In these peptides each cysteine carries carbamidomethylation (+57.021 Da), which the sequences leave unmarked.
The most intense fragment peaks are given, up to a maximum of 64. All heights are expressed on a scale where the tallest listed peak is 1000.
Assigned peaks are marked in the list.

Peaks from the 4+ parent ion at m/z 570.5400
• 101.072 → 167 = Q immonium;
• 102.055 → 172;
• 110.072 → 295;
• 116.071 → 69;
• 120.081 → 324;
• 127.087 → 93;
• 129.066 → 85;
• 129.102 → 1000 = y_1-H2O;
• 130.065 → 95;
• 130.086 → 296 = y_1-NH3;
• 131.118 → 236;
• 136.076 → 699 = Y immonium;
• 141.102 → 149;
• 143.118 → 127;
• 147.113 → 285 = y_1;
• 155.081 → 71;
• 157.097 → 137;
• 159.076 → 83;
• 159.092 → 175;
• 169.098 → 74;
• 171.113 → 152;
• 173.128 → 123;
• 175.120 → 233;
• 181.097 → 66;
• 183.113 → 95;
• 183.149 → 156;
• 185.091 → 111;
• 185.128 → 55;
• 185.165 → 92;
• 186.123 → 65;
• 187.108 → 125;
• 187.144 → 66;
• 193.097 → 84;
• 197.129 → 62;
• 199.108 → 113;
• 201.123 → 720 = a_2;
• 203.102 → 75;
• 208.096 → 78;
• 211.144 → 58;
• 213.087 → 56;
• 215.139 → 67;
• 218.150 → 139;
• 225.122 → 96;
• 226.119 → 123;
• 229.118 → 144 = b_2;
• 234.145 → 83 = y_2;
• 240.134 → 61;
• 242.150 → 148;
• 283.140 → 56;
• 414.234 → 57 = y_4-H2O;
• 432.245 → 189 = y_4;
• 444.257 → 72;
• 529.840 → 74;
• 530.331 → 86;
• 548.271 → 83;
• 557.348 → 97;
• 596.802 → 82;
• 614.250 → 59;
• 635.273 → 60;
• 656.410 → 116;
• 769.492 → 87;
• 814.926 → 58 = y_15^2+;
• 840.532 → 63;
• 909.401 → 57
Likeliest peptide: DLTTGYDDSQPDKKAVLPTSK
Estimated confidence: highly likely
Molecular formula: C98H159N25O37; Monoisotopic mass: 2278.1329 Da; Precursor mass error: -0.9 ppm; Matched intensity: 39%; Bond coverage: 5 of 20; From protein: Phosphopentomutase (PGM2, Q96G03); Position in protein: 520-540; Observed mass: 2278.131 Da; Residues the ladder does not order: D1-L2, T3-Y6, D7-L17, P18-T19

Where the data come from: Species: Homo sapiens. The sample: material: peripheral blood mononuclear cells; treatment: untreated control; extract: cytoplasmic proteins; method: LC-MS/MS, Q Exactive. The proteins were cleaved with trypsin. Fragmentation: HCD.